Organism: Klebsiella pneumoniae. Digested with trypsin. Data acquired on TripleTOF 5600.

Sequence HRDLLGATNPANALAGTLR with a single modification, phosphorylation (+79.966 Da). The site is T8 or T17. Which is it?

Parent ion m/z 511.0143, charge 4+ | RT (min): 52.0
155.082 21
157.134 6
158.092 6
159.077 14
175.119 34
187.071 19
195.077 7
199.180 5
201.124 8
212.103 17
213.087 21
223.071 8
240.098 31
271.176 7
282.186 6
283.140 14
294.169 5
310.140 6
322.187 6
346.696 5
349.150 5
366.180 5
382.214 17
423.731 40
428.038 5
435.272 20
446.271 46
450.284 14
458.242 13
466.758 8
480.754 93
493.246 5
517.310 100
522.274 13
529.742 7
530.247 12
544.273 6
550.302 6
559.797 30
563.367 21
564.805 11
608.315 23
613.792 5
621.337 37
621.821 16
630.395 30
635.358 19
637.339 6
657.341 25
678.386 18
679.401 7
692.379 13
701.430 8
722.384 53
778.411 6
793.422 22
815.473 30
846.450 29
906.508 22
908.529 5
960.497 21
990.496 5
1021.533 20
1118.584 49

The modification must be on T8, not on T17, to fit y4 at 446.271, y5 at 517.310 and y6 at 630.395. Site = T8; peptide = HRDLLGAT[+79.9663]NPANALAGTLR.

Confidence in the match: 0.99
Annotation: y5 at 517.310; b9-H3PO4++ at 480.754; y4 at 446.271; b8-H3PO4++ at 423.731; y1 at 175.119; y6 at 630.395; y8 at 815.473; b8-H3PO4 at 846.450; b13-H3PO4++ at 657.341; b9-H3PO4 at 960.497; b5 at 635.358; b7++ at 382.214; internal-NP at 212.103; b12-H3PO4++ at 621.821; internal-GT at 159.077; internal-NPA at 283.140; b6 at 692.379; b4 at 522.274; b11-H3PO4++ at 564.805; y7 at 701.430; y2-NH3 at 271.176; b9++ at 529.742; y1-NH3 at 158.092; b6++ at 346.696; b11++ at 613.792; b2 at 294.169
Further peaks fit a co-eluting peptide: EQGPPDLDDIFRK [z=3] - y3 at 450.284; y4 at 563.367; y6 at 793.422; y7 at 906.508; y8 at 1021.533; y9 at 1118.584